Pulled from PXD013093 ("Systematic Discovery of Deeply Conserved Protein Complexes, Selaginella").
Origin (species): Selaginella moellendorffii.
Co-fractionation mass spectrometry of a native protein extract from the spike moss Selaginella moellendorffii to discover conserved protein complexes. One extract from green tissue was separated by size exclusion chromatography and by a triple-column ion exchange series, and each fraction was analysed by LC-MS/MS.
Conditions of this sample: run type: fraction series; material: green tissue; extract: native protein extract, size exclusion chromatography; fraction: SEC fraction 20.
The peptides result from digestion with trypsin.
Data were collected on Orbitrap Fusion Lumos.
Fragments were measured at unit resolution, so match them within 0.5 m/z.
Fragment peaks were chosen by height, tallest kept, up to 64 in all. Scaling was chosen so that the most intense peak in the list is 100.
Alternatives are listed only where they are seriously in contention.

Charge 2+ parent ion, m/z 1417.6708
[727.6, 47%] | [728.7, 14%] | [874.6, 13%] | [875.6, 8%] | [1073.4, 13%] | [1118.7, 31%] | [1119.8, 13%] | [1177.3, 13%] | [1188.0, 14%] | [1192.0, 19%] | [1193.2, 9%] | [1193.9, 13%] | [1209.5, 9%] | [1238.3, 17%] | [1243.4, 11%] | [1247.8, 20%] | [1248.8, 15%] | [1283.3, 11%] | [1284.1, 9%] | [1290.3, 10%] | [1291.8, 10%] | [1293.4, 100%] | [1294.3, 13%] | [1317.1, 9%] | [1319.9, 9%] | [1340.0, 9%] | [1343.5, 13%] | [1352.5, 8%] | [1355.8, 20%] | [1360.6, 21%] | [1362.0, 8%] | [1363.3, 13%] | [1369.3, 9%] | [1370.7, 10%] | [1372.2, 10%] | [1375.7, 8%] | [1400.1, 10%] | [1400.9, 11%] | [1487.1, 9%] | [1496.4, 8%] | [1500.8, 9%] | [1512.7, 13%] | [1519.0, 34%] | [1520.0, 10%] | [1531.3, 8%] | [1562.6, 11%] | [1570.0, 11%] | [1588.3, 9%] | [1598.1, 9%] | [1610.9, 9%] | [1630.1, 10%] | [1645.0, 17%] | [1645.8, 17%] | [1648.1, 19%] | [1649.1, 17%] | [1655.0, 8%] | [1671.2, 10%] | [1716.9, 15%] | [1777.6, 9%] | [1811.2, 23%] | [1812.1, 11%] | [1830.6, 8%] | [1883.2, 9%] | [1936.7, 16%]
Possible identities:
  ADIAVEILQAYEGTLEEDFPPDNER, probability 90%
Modified residues: none; Calculated mass: 2833.3294 Da; Error: -0.8 ppm; Bond coverage: 8 of 24
Assigned peaks: y6 727.6 | y6 iso1 728.7 | y7 874.6 | y7 iso1 875.6 | y9 1118.7 | y9 iso1 1119.8 | b11 1188.0 | y10 1247.8 | y10 iso1 1248.8 | b12 1317.1 | b13-18 1355.8 | y11 1360.6 | y13 1519.0 | y13 iso1 1520.0 | b15-18 1570.0 | y14 1648.1 | y14 iso1 1649.1 | y15 1811.2 | y15 iso1 1812.1